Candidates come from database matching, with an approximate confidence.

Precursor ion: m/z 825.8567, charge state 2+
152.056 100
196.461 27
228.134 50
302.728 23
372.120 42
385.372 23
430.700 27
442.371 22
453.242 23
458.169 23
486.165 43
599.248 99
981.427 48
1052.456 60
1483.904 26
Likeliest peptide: C[Pyro-carbamidomethyl]DLNLADFNSENAGK
Estimated confidence: 0.40
Other possibilities: something else (confidence 0.60)
Observed mass: 1649.699 Da
Marked peaks: 228.134 (int(LN)); 372.120 (b_3); 458.169 (a_4); 486.165 (b_4); 599.248 (b_5); 981.427 (y_9); 1052.456 (y_10)

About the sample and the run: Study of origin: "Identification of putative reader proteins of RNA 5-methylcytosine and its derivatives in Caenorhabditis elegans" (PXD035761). The sample analysed here came from Caenorhabditis elegans. The sample: material: whole worm lysate, RNA bait pulldown; time: gravid adult; medium: NGM plates with E. coli HB101. The protease here was trypsin. The mass spectrometer was Q Exactive. Processing: isotope clusters collapsed and converted to charge 1; other peaks left as measured.